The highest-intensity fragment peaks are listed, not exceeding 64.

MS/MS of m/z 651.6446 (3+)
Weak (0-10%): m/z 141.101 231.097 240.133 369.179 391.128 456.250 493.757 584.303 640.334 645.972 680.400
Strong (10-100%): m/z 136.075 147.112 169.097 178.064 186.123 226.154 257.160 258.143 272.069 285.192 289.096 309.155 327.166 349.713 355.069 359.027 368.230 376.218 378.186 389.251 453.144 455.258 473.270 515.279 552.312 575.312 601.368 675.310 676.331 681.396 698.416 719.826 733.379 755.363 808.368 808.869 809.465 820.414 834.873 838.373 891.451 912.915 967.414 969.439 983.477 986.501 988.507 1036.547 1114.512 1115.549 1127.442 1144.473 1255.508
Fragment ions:
147.112  y1+
376.218  y3+
473.270  y4+
601.368  y5+
698.416  y6+
349.713  y6++
986.501  y8+
493.757  y8++
1115.549  y9+
719.826  y11++
834.873  y13++
912.915  y15++
186.123  b2+
285.192  b3+
515.279  b5+
258.143  b5++
675.310  b6+
838.373  b7+
967.414  b8+
1127.442  b9+
1255.508  b10+
257.160  y2-H2O+
455.258  y4-H2O+
456.250  y4-NH3+
680.400  y6-H2O+
681.396  y6-NH3+
169.097  b2-NH3+
368.230  b4-H2O+
645.972  precursor-NH3+++
226.154  internal-PK
231.097  internal-TE
289.096  internal-C(+57.02)Q
309.155  internal-PTQ-H2O
327.166  internal-PTQ
391.128  internal-TEC(+57.02)
453.144  internal-EC(+57.02)Y
552.312  internal-PKPTQ
136.075  imm Y
Potential peptides:
1. KGVTEC(+57.02)YEC(+57.02)QPKPTQK	very strong, 99%
Chemical formula: C82H133N23O28S2 | Intensity explained: 70% | Cleavages seen: 13 of 15 | Source protein: SUMO-activating enzyme subunit 2 (uba2, Q28GH3) | Residues: 153-168 | Species: Xenopus tropicalis | Order not shown by the fragments: T4-E5, T14-Q15

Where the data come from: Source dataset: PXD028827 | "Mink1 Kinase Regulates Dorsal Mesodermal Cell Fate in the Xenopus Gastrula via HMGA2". Sample species: Xenopus tropicalis. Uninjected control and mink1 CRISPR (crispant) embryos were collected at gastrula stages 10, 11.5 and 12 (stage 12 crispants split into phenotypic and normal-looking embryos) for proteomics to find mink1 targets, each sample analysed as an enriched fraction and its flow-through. Sample details: material: whole embryo lysate, soluble fraction; genotype: wild type; treatment: uninjected control; time: stage 12. The instrument used was LTQ Orbitrap Elite.